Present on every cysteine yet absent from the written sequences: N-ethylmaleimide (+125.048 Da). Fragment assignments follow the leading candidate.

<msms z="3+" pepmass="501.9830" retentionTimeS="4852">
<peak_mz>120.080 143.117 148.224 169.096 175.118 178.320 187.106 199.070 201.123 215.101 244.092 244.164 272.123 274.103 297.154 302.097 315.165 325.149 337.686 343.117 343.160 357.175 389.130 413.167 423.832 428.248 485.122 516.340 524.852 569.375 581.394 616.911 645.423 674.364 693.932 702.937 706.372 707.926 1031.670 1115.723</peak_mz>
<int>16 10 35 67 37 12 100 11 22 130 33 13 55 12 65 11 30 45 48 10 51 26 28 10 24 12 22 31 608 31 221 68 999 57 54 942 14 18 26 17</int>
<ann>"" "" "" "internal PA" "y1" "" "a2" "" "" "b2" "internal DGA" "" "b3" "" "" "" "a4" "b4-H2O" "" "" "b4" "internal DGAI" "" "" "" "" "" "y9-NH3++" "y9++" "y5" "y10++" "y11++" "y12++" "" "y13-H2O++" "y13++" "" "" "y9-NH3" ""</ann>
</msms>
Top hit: VDGAIPLRIPAILR
Estimated confidence: near certain
Elemental formula: C69H122N20O17
Theoretical neutral mass: 1502.9297 Da
Explained intensity: 88%
Backbone bonds with an ion: 7 of 13
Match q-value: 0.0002
Species: Rhodotorula toruloides

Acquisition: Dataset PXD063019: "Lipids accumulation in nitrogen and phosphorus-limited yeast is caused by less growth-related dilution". The study covers Yarrowia lipolytica and Rhodotorula toruloides. Sample details: strain: IFO0880; material: cells; method: label-free data-dependent acquisition, Orbitrap Fusion Lumos. The digesting enzyme was trypsin. Fragmentation: HCD.